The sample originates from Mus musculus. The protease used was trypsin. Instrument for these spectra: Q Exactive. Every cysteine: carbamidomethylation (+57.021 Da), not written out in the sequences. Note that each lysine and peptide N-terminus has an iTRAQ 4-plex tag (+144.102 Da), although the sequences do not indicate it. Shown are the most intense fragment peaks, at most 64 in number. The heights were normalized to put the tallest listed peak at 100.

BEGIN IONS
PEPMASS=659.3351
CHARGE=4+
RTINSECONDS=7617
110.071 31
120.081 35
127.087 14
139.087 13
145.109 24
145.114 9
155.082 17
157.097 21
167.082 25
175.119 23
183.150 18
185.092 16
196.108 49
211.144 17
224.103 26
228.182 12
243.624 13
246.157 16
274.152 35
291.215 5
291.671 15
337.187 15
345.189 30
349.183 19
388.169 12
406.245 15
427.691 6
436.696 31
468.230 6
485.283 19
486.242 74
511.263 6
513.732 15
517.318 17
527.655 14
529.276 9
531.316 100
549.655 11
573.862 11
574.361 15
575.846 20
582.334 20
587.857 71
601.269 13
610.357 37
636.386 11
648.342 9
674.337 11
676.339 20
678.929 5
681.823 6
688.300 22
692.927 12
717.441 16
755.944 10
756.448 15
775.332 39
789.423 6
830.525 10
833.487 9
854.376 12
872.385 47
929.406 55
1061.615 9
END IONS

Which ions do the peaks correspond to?
175.119 (y(1)), 349.183 (y(3)), 486.242 (y(4)), 243.624 (y(4)^2+), 601.269 (y(5)), 688.300 (y(6)), 775.332 (y(7)), 388.169 (y(7)^2+), 872.385 (y(8)), 436.696 (y(8)^2+), 929.406 (y(9)), 513.732 (y(10)^2+), 274.152 (b(1)), 345.189 (b(2)), 529.276 (b(4)), 676.339 (b(5)), 789.423 (b(6)), 1061.615 (b(7)), 531.316 (b(7)^2+), 587.857 (b(8)^2+), 636.386 (b(9)^2+), 692.927 (b(10)^2+), 468.230 (y(4)-18), 854.376 (y(8)-18), 427.691 (y(8)-18^2+), 681.823 (y(14)-98^2+), 511.263 (b(4)-18), 755.944 (b(12)-98^2+), 246.157 (a(1)), 648.342 (a(5)), 127.087 (PG-28 internal), 155.082 (PG internal), 157.097 (PS-28 internal), 167.082 (PS-18 internal), 183.150 (LP-28 internal), 185.092 (PS internal), 211.144 (LP internal), 717.441 (PSFLK internal), 830.525 (PSFLKL internal), 110.071 (H immonium), 120.081 (F immonium), 145.109 (whole tag), 756.448 (b(12)-98^2+ isotope)

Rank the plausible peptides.
EAPSFLKLPLGS[+79.9663]PGPSSDHSSR (almost certain)